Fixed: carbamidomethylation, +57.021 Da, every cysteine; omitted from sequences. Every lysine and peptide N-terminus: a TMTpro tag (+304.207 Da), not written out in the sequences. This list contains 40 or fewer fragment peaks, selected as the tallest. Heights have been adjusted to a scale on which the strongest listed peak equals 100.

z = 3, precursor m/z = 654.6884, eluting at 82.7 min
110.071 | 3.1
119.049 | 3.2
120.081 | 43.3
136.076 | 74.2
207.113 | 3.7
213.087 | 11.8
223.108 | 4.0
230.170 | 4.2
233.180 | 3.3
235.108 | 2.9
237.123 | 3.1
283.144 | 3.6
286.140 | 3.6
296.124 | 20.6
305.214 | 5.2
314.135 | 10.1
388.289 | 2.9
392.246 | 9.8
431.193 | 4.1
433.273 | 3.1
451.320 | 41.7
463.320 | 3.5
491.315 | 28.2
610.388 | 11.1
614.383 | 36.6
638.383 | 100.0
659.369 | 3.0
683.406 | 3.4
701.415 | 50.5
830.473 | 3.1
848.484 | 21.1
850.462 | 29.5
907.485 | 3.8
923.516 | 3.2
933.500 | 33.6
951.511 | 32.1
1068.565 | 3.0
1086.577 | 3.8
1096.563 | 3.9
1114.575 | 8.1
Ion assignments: y1 (451.320) | y2 (614.383) | y3 (701.415) | y4 (848.484) | b1 (392.246) | b2 (491.315) | b3 (638.383) | b5 (850.462) | b6 (951.511) | b7 (1114.575) | y3-18 (683.406) | y4-18 (830.473) | b6-18 (933.500) | b7-18 (1096.563) | a2 (463.320) | a3 (610.388) | a6 (923.516) | a7 (1086.577) | internal FS-28 (207.113) | internal PD (213.087) | internal FS (235.108) | internal PDT-18 (296.124) | internal PDT (314.135) | immonium F (120.081) | immonium Y (136.076) | intact tag (305.214)
Best hit: SVFPDTYFSYK
Estimated probability: 99%
Other contenders: none
PTMs: only the fixed ones
Elemental formula: C82[13C]14H138N14[15N]4O25
Share of listed intensity explained: 93%
Cleavages seen: 9 of 10
Taxon: Rattus norvegicus
Order taken from the database: P4-D5

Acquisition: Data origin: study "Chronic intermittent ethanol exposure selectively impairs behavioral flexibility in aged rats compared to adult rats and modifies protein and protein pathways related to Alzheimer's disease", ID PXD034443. Taxon: Rattus norvegicus. Experimental condition: material: hippocampus; time: aged (70 weeks old at start); tmt mix: ethanol gavage and water gavage rats; fraction: 13. Protein digestion was performed with trypsin. Mass spectrometer: Q Exactive HF.